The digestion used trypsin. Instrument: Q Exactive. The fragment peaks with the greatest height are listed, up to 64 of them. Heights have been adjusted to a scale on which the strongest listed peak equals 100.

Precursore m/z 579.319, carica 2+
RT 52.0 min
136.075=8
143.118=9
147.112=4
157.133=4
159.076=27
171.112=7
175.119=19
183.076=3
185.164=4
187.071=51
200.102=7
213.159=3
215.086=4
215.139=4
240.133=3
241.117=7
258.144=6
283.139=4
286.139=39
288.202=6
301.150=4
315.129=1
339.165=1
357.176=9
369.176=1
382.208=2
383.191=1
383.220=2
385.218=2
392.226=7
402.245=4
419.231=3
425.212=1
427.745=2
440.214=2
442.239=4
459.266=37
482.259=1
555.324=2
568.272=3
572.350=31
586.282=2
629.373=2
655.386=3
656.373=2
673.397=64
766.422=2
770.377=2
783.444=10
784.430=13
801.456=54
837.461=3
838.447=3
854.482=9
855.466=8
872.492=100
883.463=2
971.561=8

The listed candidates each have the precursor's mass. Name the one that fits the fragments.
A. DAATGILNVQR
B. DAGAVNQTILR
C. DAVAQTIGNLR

Candidate C: DAVAQTIGNLR. Count of matched b and y ions: 6 for A, 5 for B and 13 for C.

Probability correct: 99%
Identified fragments: {"y_8": 872.492, "y_6": 673.397, "y_7": 801.456, "b_2": 187.071, "b_3": 286.139, "y_4": 459.266, "y_5": 572.350, "a_2": 159.076, "y_1": 175.119, "y_7-NH3": 784.430, "y_7-H2O": 783.444, "int(AV-CO)": 143.118, "y_8-H2O": 854.482, "b_4": 357.176, "y_9": 971.561, "y_8-NH3": 855.466, "int(AV)": 171.112, "int(AQ)": 200.102, "y_7-H2O²⁺": 392.226, "y_2": 288.202, "a_3": 258.144, "y_3": 402.245, "int(AQT-H2O)": 283.139, "int(TI)": 215.139, "int(AQT)": 301.150, "y_4-NH3": 442.239, "b_6-H2O": 568.272, "y_6-H2O": 655.386, "y_8-H2O²⁺": 427.745, "y_5-NH3": 555.324, "y_6-NH3": 656.373, "b_6": 586.282, "y_3-NH3": 385.218, "b_4-H2O": 339.165}